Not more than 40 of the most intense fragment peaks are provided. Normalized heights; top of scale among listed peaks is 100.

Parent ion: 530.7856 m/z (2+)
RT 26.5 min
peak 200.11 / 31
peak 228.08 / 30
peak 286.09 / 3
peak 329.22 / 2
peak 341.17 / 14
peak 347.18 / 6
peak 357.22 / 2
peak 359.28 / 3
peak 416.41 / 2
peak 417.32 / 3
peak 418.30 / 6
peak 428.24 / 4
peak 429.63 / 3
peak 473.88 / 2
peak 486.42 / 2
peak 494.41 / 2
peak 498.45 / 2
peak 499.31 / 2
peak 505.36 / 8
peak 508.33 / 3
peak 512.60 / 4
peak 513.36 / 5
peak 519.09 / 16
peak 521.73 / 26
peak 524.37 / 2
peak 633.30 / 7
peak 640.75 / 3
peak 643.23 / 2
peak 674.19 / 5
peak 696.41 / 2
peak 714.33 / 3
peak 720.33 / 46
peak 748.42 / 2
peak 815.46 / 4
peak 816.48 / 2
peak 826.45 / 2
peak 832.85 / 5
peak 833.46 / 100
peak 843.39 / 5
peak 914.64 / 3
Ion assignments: a2 = 200.11, b2 = 228.08, y3-H2O = 329.22, b3 = 341.17, y3 = 347.18, y8++ = 417.32, y4 = 418.30, b4 = 428.24, y9++ = 473.88, y5 = 505.36, precursor-H2O++ = 521.73, y6 = 633.30, b6 = 643.23, b7-H2O = 696.41, b7 = 714.33, y7 = 720.33, b8-NH3 = 826.45, y8 = 833.46, b8 = 843.39
Rank 1: [Carbamidomethyl]-GILSQSAEAK (0.75)

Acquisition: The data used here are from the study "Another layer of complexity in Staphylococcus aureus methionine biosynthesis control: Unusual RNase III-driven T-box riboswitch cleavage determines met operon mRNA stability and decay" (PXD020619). The sample comes from Staphylococcus aureus subsp. aureus str. Newman. The sample: strain: Newman; material: cells; medium: chemically defined medium without methionine; treatment: methionine addition after methionine deprivation; dose: 10 mM methionine; time: 240 min after methionine addition; method: Orbitrap Elite, label-free. Proteolysis: trypsin. Which fragmentation method? CID. Fragment m/z values are accurate only to about 0.5.